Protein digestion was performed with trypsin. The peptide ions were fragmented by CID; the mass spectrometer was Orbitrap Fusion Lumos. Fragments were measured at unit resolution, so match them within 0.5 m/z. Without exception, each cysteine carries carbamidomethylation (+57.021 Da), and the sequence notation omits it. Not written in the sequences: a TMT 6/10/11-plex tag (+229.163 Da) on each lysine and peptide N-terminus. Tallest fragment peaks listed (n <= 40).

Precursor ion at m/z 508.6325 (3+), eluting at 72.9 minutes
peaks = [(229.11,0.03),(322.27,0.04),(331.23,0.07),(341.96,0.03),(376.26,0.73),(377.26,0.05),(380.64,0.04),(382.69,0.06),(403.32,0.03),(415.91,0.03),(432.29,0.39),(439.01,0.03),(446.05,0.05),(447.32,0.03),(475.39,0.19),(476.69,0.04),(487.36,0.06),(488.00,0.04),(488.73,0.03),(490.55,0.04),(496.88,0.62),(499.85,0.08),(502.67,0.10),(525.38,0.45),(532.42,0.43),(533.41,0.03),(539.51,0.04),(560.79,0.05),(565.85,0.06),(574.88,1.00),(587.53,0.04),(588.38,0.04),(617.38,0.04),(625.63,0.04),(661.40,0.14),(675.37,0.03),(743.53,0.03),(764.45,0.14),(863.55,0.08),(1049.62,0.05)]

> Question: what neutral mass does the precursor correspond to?
Take the m/z, subtract 1.00728, multiply what remains by 3, and you get 1522.876 Da.

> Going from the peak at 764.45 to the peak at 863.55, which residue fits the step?
It works out to 99.10, which fits valine (V) (residue mass 99.07).

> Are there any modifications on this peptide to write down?
No modification to report.

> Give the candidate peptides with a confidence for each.
1) QTSAFVEGVK: 99%

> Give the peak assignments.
{"b9++": 574.88, "y1+": 376.26, "b7++": 496.88, "b8++": 525.38, "y3+": 532.42, "b6++": 432.29, "y2+": 475.39, "y4+": 661.40, "b5+": 764.45, "p-H2O+++": 502.67, "b6+": 863.55, "y4++": 331.23, "b9-H2O++": 565.85, "b5++": 382.69, "y1+ 13C": 377.26, "b8+": 1049.62, "b4+": 617.38, "y5-NH3+": 743.53}

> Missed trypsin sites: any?
Missed cleavages: none.

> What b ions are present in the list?
b4, b5, b6, b7, b8 and b9.

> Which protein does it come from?
tRNA pseudouridine(38/39) synthase (PUS3, Q9BZE2), residues 398 to 407.